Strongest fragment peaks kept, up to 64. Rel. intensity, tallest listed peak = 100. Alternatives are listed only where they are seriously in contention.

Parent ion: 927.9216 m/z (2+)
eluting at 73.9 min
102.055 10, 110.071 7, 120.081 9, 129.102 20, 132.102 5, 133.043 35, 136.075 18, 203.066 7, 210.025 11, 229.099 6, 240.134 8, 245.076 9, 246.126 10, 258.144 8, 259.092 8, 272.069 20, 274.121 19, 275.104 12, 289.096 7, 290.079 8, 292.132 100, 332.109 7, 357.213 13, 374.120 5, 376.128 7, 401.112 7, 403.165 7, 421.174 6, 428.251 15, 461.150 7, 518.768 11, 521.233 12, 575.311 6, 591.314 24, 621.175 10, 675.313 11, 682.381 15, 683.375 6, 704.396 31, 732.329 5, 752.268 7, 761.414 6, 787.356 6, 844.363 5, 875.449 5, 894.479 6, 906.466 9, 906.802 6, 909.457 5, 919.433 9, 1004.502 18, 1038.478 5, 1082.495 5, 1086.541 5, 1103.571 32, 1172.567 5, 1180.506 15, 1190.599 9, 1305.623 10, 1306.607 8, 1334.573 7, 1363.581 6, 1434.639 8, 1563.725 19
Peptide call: KEVAYLGNEVSDEEC(+57.02)L [0.99]
Formula: C78H123N19O31S; Monoisotopic mass: 1853.8353 Da; Mass error: -3.6 ppm; Intensity explained: 63%; Cleavages seen: 14 of 15; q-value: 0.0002; Protein match: N-acylneuraminate cytidylyltransferase (CMAS, Q8NFW8); Location: 366-381; Organism: Homo sapiens; Observed mass: 1853.829 Da; Order taken from the database: K1-E2
Identified fragments: 292.132 (y2), 133.043 (imm(C(cam))), 1103.571 (b10), 704.396 (b6), 591.314 (b5), 272.069 (internal EC(+57.02)-H2O), 274.121 (y2-H2O), 1563.725 (b14), 1004.502 (b9), 136.075 (imm(Y)), 428.251 (b4), 357.213 (b3), 1305.623 (b12), 102.055 (imm(E)), 1190.599 (b11), 245.076 (internal DE), 290.079 (internal EC(+57.02)), 240.134 (b2-H2O), 259.092 (internal EE), 258.144 (b2), 461.150 (internal SDEE), 752.268 (y6), 332.109 (internal SDE), 203.066 (internal SD), 403.165 (y3-H2O), 761.414 (b7), 421.174 (y3), 875.449 (b8), 132.102 (y1), 374.120 (internal DEE), 1086.541 (b10-NH3)

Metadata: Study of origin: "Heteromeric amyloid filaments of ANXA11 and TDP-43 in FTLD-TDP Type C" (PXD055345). The sample was prepared from Homo sapiens. Sarkosyl-insoluble filaments were extracted from cortex of individuals with FTLD-TDP Type C and analysed by chymotryptic peptide mass spectrometry. The aim was to identify the proteins that make up the filaments, including ANXA11 together with TDP-43. Runs are STAGE-tip peptide fractions from two individuals. Sample details: material: prefrontal cortex, sarkosyl-insoluble filament extract; clinical group: FTLD-TDP type C; extract: sarkosyl-insoluble, chymotrypsin digest; fraction: 1. The proteins had been digested by chymotrypsin. The spectra come from Q Exactive Plus, and fragmentation was by HCD.